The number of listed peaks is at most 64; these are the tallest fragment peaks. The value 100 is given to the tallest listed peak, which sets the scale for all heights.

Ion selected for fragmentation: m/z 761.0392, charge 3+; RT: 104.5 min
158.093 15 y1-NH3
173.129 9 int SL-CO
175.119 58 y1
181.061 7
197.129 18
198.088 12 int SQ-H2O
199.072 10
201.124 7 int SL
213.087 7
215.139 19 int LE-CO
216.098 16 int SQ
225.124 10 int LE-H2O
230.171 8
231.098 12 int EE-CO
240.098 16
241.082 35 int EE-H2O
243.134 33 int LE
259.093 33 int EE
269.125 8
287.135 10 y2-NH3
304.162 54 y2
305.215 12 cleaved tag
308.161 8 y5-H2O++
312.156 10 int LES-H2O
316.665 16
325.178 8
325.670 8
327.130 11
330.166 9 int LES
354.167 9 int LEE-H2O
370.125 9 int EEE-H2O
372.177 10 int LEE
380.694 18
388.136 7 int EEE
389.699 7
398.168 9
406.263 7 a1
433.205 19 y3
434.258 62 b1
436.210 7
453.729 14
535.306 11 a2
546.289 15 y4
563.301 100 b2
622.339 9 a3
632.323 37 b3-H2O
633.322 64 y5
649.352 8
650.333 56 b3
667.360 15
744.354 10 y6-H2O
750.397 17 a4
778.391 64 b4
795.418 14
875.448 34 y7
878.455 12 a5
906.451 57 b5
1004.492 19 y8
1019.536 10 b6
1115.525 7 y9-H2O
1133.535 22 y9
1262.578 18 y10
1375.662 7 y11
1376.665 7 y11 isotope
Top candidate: (tmtpro)-EESQQLEEELESLEER
Confidence in the match: very strong
Elemental formula: C88[13C]7H154N22[15N]2O40; Calculated mass: 2280.0930 Da; Precursor mass error: +1.2 ppm; Explained intensity: 84%; Measured neutral mass: 2280.096 Da; Order not fixed by the main ion series: L10-E11

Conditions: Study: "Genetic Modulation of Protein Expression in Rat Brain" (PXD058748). Derived from Rattus norvegicus. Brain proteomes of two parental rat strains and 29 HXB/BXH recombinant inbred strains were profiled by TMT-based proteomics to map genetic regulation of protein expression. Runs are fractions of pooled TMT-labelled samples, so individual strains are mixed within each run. Proteins were cut into peptides with trypsin. The instrument was Orbitrap Fusion, and the fragmentation method was HCD.